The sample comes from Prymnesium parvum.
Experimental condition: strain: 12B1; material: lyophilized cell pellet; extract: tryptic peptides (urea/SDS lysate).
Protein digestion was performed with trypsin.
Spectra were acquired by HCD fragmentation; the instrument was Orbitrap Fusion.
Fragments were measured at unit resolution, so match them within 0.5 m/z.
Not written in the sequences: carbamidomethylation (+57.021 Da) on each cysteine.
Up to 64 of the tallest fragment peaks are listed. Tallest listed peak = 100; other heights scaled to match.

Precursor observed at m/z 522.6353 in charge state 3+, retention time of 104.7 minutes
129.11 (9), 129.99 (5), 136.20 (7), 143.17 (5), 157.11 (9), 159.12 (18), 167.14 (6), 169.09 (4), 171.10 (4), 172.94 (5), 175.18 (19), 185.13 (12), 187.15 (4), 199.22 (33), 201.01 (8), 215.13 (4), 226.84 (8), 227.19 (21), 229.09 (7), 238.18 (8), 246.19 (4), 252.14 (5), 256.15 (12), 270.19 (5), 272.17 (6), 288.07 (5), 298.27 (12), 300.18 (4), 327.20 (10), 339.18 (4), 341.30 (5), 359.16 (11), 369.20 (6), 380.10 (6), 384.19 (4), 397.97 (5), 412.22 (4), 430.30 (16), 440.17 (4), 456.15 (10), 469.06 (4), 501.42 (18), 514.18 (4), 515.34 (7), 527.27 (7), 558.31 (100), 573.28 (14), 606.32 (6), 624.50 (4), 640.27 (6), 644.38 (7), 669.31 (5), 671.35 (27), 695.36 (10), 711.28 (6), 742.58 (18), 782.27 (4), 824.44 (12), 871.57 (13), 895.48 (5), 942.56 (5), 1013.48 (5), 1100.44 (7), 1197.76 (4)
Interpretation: LIAAPSAAEALGAALAR
Match confidence: confident
Formula: C69H120N20O21 | Precursor error: -6.1 ppm | Bonds covered: 14 of 16 | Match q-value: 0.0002 | Measured neutral mass: 1564.884 Da | Order not shown by the fragments: P5-S6
Marked peaks: 175.18 y1, 246.19 y2, 359.16 y3, 430.30 y4, 501.42 y5, 558.31 y6, 671.35 y7, 742.58 y8, 871.57 y9, 942.56 y10, 1013.48 y11, 1197.76 y13, 227.19 b2, 298.27 b3, 369.20 b4, 185.13 b4²⁺, 624.50 b7, 695.36 b8, 824.44 b9, 895.48 b10, 157.11 y1-H2O, 229.09 y2-NH3, 412.22 y4-H2O, 606.32 b7-H2O, 199.22 a2, 270.19 a3